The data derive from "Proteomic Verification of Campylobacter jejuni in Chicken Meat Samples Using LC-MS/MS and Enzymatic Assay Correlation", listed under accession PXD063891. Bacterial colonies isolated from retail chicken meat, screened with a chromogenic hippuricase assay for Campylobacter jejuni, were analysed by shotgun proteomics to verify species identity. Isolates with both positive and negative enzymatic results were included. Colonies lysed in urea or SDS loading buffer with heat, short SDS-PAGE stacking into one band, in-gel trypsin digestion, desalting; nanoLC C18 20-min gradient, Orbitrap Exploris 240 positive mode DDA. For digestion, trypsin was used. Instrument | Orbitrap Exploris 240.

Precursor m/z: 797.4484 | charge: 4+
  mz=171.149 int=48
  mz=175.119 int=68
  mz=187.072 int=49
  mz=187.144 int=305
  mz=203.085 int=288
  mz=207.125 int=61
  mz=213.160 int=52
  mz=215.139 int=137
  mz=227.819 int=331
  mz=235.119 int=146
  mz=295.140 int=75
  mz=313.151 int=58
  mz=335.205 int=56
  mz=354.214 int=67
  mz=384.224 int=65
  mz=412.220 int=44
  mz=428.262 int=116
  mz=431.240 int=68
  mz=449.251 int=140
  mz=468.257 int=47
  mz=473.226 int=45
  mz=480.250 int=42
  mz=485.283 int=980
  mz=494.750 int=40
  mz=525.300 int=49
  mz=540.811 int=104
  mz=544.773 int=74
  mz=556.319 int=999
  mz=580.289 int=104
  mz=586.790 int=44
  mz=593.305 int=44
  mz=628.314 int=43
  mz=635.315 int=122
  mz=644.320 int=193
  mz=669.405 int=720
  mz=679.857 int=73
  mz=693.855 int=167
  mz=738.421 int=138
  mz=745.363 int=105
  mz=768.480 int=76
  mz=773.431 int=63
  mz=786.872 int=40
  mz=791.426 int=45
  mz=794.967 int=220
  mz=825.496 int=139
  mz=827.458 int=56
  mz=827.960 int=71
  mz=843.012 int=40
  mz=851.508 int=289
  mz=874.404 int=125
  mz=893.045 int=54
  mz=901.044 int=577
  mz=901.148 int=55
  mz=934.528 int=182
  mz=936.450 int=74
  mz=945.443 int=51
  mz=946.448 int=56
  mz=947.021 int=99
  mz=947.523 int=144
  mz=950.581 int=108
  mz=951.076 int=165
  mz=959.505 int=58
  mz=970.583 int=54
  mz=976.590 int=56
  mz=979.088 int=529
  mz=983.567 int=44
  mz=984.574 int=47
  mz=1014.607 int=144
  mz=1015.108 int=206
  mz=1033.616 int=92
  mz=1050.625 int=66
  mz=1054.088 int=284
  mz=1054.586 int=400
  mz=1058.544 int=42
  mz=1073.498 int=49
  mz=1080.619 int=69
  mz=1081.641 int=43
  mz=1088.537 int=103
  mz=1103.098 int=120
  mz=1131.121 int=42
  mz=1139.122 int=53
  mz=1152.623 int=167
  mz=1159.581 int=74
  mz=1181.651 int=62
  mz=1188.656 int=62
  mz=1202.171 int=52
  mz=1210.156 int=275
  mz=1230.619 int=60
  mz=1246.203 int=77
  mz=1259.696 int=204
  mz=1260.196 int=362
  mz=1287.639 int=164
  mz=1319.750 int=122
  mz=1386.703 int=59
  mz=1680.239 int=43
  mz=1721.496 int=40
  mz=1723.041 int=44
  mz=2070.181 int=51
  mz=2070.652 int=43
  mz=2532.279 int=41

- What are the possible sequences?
  TIPHPVQGEEAAGVVLLRPAAPGTGVIAGGPVR - very strong, 99%

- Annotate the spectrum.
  [(175.119, "y1"), (187.072, "GE internal"), (187.144, "a2"), (207.125, "PH-CO internal"), (213.160, "VL internal"), (215.139, "b2"), (235.119, "PH internal"), (313.151, "PGTG internal"), (335.205, "y7++"), (354.214, "y3-NH3"), (412.220, "PGTGV internal"), (428.262, "y4"), (431.240, "b4-H2O"), (449.251, "b4"), (468.257, "y5-NH3"), (480.250, "b9++"), (485.283, "y5"), (525.300, "PGTGVI internal"), (540.811, "y12++"), (544.773, "b10++"), (556.319, "y6"), (580.289, "b11++"), (635.315, "b13-H2O++"), (644.320, "b13++"), (669.405, "y7"), (693.855, "b14++"), (738.421, "y16++"), (768.480, "y8"), (773.431, "b7"), (791.426, "b16-NH3++"), (794.967, "y17++"), (825.496, "y9"), (851.508, "y18++"), (901.044, "y19++"), (934.528, "b18++"), (950.581, "y20++"), (951.076, "y20++ iso1"), (959.505, "b9"), (970.583, "y21-NH3++"), (979.088, "y21++"), (983.567, "y11"), (984.574, "y11 iso1"), (1014.607, "y22++"), (1015.108, "y22++ iso1"), (1054.088, "b21++"), (1054.586, "b21++ iso1"), (1080.619, "y12"), (1088.537, "b10"), (1131.121, "b23++"), (1159.581, "b11"), (1181.651, "b24++"), (1210.156, "b25++"), (1230.619, "b12"), (1259.696, "b26++"), (1260.196, "b26++ iso1"), (1287.639, "b13"), (1319.750, "y15"), (1386.703, "b14")]

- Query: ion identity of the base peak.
  The ion y6 gives the peak at m/z 556.319; it corresponds to the last 6 residues (AGGPVR), charge 1+.

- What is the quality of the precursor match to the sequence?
  The m/z calculates to 797.4491, so the error is -0.9 ppm.

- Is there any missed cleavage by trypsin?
  No missed sites.